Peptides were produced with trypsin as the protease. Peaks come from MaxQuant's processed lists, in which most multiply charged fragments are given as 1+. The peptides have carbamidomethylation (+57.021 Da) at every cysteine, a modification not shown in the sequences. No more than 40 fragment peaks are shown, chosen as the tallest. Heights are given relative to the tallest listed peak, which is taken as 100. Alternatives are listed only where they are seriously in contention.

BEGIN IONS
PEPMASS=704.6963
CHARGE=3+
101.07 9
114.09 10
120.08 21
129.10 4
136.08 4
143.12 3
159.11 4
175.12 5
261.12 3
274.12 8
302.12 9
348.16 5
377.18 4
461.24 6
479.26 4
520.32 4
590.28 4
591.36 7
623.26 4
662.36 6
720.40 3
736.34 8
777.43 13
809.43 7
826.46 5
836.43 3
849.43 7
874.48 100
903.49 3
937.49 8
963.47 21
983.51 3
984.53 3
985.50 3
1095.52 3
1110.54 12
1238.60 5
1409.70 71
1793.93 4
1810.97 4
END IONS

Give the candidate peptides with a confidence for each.
(ac)-VCPSHILNFQPGEAFVVR
Confidence: 90%
Lower-ranked matches: none

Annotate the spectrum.
874.48 (y8); 120.08 (imm F); 963.47 (b8); 777.43 (y7); 1110.54 (b9); 114.09 (a1); 302.12 (b2); 101.07 (imm Q); 274.12 (a2); 736.34 (b6); 591.36 (y5); 849.43 (b7); 662.36 (int. PSHILN); 175.12 (y1); 1238.60 (b10); 623.26 (b5); 1810.97 (y16); 1793.93 (y16-NH3); 520.32 (y4); 985.50 (y9-NH3); 720.40 (y6); 984.53 (y9-H2O)

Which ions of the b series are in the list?
b2, b5, b6, b7, b8, b9 and b10.

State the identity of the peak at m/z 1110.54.
m/z 1110.54 = b9; the first 9 residues (VCPSHILNF), charge 1+.

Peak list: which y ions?
y1, y4, y5, y6, y7, y8 and y16.